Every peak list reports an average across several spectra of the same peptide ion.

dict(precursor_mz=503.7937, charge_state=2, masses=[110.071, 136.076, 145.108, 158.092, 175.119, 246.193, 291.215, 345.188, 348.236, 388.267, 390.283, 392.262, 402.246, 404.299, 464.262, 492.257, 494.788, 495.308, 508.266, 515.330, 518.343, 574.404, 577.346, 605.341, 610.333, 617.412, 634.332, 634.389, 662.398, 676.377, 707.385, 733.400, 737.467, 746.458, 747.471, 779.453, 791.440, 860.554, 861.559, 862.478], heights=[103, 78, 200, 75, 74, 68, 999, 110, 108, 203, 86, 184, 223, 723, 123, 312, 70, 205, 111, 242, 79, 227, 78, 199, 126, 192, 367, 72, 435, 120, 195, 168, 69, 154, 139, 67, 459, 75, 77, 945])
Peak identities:
175.119: y1
402.246: y4
515.330: y5
662.398: y6
791.440: y7
345.188: b2
492.257: b3
605.341: b4
676.377: b5
733.400: b6
158.092: y1-NH3
464.262: a3
577.346: a4
494.788: precursor-H2O^2
145.108: tag ion
Likeliest peptide: (+144.10)-AEFLAGVR - 99%
Modifications: an iTRAQ 4-plex tag on the N-terminus
Molecular formula: C43[13C]3H75N12[15N]O12
Monoisotopic mass: 1005.5729 Da
Backbone bonds with an ion: 7 of 7

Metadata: Sample from Plasmodium falciparum. Precursor fragmentation: HCD.